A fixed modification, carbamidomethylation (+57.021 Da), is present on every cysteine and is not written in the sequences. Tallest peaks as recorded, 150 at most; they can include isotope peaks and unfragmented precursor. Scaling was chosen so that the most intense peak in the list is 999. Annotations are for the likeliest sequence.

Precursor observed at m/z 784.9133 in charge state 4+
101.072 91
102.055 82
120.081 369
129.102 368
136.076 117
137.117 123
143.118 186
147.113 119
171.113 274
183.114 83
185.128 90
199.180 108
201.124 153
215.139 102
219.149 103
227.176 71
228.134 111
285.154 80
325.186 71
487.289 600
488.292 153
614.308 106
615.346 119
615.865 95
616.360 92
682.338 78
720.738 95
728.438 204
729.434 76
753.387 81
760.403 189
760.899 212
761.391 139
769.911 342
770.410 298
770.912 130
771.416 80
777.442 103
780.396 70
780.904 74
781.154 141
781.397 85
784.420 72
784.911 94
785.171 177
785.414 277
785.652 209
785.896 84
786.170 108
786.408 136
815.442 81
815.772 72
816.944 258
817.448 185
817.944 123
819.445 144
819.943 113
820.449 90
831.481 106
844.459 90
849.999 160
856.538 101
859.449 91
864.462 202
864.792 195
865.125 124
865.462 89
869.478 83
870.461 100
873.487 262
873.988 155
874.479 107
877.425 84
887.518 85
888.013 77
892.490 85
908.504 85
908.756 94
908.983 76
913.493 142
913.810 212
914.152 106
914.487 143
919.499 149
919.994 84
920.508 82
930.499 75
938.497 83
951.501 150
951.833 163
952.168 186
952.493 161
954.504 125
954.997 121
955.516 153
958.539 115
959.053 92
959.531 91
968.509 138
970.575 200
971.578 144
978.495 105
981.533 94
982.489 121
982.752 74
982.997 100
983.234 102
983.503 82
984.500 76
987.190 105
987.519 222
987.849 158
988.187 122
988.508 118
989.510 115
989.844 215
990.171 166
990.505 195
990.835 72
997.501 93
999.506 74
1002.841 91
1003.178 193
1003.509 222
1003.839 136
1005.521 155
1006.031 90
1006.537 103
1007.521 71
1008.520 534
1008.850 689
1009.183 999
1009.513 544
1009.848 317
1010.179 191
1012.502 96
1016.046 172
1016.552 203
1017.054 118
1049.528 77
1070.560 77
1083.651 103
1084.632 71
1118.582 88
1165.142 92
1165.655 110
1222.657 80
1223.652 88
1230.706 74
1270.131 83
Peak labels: 147.113 is y1, 487.289 is y5, 615.346 is y6, 728.438 is y7, 856.538 is y8, 970.575 is y9, 1083.651 is y10, 1230.706 is y11, 615.865 is y11++, 760.403 is y13++, 816.944 is y14++, 873.487 is y15++, 958.539 is y17++, 1016.046 is y18++, 1165.142 is y21++, 1222.657 is y22++, 815.442 is y22+++, 864.462 is y23+++, 913.493 is y24+++, 951.501 is y25+++, 1008.520 is y27+++, 171.113 is b2, 285.154 is b3, 997.501 is b27+++, 129.102 is y1-H2O, 1007.521 is y18-NH3++, 143.118 is a2, 780.396 is p-H2O++++, 784.911 is p++++, 101.072 is Imm-Q, 102.055 is Imm-E, 120.081 is Imm-F, 488.292 is y5 M+1, 729.434 is y7 M+1, 760.899 is y13++ M+1, 815.772 is y22+++ M+1, 817.448 is y14++ M+1, 817.944 is y14++ M+2, 864.792 is y23+++ M+1, 865.125 is y23+++ M+2, 865.462 is y23+++ M+3, 873.988 is y15++ M+1, 951.833 is y25+++ M+1, 952.168 is y25+++ M+2, 971.578 is y9 M+1, 1008.850 is y27+++ M+1, 1009.183 is y27+++ M+2, 1009.513 is y27+++ M+3, 1016.552 is y18++ M+1, 1017.054 is y18++ M+2
Best hit: IGNNFM[Oxidation]DGLKDGIILCEFINKLQPGSVK (99%)
Elemental formula: C139H226N36O42S2; Theoretical neutral mass: 3135.6097 Da; Precursor mass error: +4.6 ppm; Backbone bonds with an ion: 20 of 27; From protein: Calponin-1 (CNN1, P51911); Residues: 46-73; Organism: Homo sapiens; Observed mass: 3135.624 Da; Order not fixed by the main ion series: G8-K10, G12-I13, C16-E17, P24-V27

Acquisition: Taxon: Homo sapiens. Conditions of this sample: material: prostate tissue, FFPE radical prostatectomy; extract: whole cell protein extract, FASP digest; method: super-SILAC spike-in, SAX fractionation, Q Exactive. The peptides result from digestion with trypsin. MS/MS fragmentation: HCD.